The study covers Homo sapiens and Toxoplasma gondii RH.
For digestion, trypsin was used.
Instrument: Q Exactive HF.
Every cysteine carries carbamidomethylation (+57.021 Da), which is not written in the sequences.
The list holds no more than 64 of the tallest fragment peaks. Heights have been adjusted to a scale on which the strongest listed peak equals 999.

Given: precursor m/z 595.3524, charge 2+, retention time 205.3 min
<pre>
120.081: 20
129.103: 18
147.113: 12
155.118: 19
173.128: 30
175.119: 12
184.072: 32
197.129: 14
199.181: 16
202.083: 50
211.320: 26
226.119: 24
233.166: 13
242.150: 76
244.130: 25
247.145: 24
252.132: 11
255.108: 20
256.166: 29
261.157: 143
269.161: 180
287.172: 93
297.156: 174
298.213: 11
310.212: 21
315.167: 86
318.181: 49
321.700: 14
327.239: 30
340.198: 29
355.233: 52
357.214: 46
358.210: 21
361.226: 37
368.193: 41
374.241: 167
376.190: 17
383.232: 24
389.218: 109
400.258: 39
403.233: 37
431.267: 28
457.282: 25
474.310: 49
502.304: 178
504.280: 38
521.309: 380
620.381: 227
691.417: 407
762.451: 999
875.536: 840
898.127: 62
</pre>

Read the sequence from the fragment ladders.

Precursor m/z = 595.3524, charge = 2+, neutral mass = 1188.690 Da.

y ions, from the C-terminus, starting at water plus a proton (19.018):
y1 147.113: +128.095 = K
y2 261.157: +114.044 = N
y3 374.241: +113.084 = L/I
y4 521.309: +147.068 = F
y5 620.381: +99.072 = V
y6 691.417: +71.036 = A
y7 762.451: +71.034 = A
y8 875.536: +113.085 = L/I
Delta (MH+ - last y): 314.16 = a gap that may be K + W (this step gives no order)

b ladder, starting at 1.007 for a proton, read from the N-terminus:
b(n) 202.083: +201.076 = a gap that may be N + S (this step gives no order)
b(n) 315.167: +113.084 = L/I

The steps fix <gap 201.076>LLAAVFLNK, where a mass stands for residues that they leave open. Each L may be isoleucine.

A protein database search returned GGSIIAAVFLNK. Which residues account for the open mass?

The gap of 201.076 is GGS, calculated 201.075.
Total: 1188.687 Da calculated, 1188.690 Da from the precursor.

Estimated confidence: very strong
Identified fragments:
120.08,Imm-F
129.10,y1-H2O
147.11,y1
184.07,b3-H2O
202.08,b3
242.15,int. AAV
244.13,y2-NH3
247.15,int. VF
256.17,int. IAA
261.16,y2
287.17,a4
297.16,b4-H2O
298.21,int. IIA
315.17,b4
318.18,int. AVF
355.23,int. IAAV
357.21,y3-NH3
374.24,y3
389.22,int. AAVF
431.27,int. AVFL
504.28,y4-NH3
521.31,y4
620.38,y5
691.42,y6
762.45,y7
875.54,y8